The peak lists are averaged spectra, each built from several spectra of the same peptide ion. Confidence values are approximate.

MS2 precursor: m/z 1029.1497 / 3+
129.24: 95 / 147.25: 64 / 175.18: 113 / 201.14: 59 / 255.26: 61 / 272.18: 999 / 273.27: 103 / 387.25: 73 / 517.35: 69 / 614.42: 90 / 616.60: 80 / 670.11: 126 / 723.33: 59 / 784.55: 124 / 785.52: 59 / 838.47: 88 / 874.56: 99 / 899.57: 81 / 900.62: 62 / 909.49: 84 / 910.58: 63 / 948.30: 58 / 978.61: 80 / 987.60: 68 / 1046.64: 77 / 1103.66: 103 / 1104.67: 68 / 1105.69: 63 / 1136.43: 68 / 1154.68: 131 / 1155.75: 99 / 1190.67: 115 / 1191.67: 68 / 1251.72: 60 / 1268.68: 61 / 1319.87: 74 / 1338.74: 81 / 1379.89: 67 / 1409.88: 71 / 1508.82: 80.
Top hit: VVHSNDADASTGIAAVEQ(deam)ESGFDGLQVDPR [high, 98%]
Mods: deamidation on Q18; Intensity explained: 75%; Residues the ladder does not order: V1-A7, S10-G12, I13-A14, E17-Q18, G24-L25, Q26-V27
Labelled peaks:
y(2)+: 272.18
b(12)+: 1154.68
b(14)++: 670.11
y(7)+: 784.55
y(11)+: 1190.67
y(1)+: 175.18
y(10)+: 1103.66
b(12)+ isotope: 1155.75
y(16)++: 874.56
y(5)+: 614.42
b(8)+: 838.47
b(9)+: 909.49
y(8)+: 899.57
b(14)+: 1338.74
b(10)-H2O+: 978.61
b(16)+: 1508.82
y(9)+: 1046.64
y(12)+: 1319.87
y(3)+: 387.25
b(15)+: 1409.88
y(10)+ isotope: 1104.67
y(11)+ isotope: 1191.67
y(2)-NH3+: 255.26
b(7)+: 723.33
y(7)+ isotope: 785.52

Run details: This sample is of Zea mays origin. Fragmented using HCD. MS2 resolution: low (0.5 m/z tolerance).